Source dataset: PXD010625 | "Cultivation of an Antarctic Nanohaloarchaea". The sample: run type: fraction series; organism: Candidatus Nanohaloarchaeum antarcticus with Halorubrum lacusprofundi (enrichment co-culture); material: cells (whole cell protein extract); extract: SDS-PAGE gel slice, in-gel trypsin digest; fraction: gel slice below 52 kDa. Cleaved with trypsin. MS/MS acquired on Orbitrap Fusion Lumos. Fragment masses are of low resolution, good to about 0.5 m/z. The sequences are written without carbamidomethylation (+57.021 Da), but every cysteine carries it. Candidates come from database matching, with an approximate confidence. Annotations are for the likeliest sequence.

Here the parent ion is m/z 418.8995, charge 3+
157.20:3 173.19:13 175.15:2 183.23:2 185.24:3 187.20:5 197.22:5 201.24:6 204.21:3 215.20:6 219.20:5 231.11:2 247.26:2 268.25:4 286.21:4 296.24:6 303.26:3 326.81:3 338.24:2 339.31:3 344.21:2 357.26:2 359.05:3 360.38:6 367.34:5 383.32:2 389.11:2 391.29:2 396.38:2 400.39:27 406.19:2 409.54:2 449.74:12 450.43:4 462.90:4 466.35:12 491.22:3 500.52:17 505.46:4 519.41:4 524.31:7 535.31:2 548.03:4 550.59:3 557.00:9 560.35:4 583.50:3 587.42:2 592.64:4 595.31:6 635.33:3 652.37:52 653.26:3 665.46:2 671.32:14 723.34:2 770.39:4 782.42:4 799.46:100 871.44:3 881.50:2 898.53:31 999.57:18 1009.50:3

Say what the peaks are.
799.46 y6 | 652.37 y5 | 898.53 y7 | 400.39 y6++ | 999.57 y8 | 500.52 y8++ | 449.74 y7++ | 466.35 y3 | 557.00 y9++ | 595.31 y4 | 782.42 y6-NH3 | 286.21 y2-NH3 | 303.26 y2 | 339.31 b4-H2O | 326.81 y5++ | 635.33 y5-NH3 | 653.26 y5 iso1 | 881.50 y7-NH3 | 357.26 b4

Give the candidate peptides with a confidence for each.
#1 AALTVFGEYRK (0.99)